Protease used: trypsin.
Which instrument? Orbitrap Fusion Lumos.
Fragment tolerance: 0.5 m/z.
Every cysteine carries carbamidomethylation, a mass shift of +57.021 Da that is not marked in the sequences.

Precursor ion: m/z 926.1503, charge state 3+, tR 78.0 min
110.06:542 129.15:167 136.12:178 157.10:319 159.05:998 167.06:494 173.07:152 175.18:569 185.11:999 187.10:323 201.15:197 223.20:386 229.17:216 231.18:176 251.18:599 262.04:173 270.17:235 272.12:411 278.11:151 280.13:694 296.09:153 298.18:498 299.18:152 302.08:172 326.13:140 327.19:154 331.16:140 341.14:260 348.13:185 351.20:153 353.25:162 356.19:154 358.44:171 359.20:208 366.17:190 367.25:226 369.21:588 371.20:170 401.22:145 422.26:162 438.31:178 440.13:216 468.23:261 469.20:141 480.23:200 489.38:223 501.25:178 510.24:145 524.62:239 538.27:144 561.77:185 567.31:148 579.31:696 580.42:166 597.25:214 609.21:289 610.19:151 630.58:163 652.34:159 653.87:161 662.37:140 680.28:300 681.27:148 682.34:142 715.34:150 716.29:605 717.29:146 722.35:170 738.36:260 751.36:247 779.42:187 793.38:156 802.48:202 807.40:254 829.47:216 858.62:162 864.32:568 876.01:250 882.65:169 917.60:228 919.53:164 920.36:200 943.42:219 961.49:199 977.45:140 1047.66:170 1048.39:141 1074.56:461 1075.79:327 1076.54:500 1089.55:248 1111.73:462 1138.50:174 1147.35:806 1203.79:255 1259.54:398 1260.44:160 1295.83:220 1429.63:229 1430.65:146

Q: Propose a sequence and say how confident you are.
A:
  SVPSIAAGNAASHAIGLGQMNLHGYLAR - almost certain, 99%

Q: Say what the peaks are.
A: imm H at 110.06, imm Y at 136.12, y1-H2O at 157.10, a2 at 159.05, y1 at 175.18, b2 at 187.10, y2-NH3 at 229.17, y3 at 359.20, b4 at 371.20, y5 at 579.31, y5 isotope at 580.42, y13++ at 715.34, y6 at 716.29, y6 isotope at 717.29, y15++ at 807.40, y7 at 829.47, y26+++ at 864.32, y16++ at 876.01, b20++ at 917.60, y17++ at 919.53, precursor-H2O+++ at 920.36, y8 at 943.42, y20++ at 1047.66, y9 at 1074.56, y21++ at 1076.54, y22++ at 1111.73, y23++ at 1147.35, y24++ at 1203.79, y11 at 1259.54, y11 isotope at 1260.44, y26++ at 1295.83, y13 at 1429.63, y13 isotope at 1430.65

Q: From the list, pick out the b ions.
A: b2, b4 and b20.